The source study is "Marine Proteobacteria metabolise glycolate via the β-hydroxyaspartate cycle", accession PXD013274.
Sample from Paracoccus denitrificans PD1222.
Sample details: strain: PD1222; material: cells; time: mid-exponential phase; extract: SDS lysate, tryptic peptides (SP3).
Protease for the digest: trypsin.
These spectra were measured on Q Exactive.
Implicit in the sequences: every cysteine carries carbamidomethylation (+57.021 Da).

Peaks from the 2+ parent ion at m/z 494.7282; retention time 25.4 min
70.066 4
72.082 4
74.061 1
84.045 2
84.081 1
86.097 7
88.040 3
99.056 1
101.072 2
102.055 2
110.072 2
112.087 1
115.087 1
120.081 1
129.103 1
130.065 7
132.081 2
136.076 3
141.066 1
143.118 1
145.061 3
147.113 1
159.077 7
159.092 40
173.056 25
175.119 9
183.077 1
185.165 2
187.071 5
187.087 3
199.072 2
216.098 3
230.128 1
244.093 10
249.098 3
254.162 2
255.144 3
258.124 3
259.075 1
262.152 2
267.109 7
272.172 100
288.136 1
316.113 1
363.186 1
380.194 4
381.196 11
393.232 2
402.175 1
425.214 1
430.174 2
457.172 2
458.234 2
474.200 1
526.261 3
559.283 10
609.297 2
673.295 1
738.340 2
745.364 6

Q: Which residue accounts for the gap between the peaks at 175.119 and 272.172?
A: The match is proline (P): gap 97.053, residue mass 97.053.

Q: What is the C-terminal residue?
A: It is arginine (R).

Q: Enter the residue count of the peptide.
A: 9 residues.

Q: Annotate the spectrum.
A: {"175.12": "y1", "272.17": "y2", "458.23": "y4", "559.28": "y5", "745.36": "y6", "173.06": "b2", "244.09": "b3", "430.17": "b4", "254.16": "y2-18", "255.14": "y2-17", "88.04": "a1", "145.06": "a2", "216.10": "a3", "402.18": "a4", "159.08": "int. AD-28", "187.07": "int. AD", "230.13": "int. AW-28", "258.12": "int. AW", "288.14": "int. WT", "474.20": "int. WTAD", "70.07": "immonium P", "74.06": "immonium T", "112.09": "immonium R-17", "159.09": "immonium W"}

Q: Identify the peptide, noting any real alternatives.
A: DGAWTADPR (prob. 99%)

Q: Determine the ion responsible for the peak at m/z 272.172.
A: The annotation at m/z 272.172 is y2, which stands for the last 2 residues (PR), charge 1+.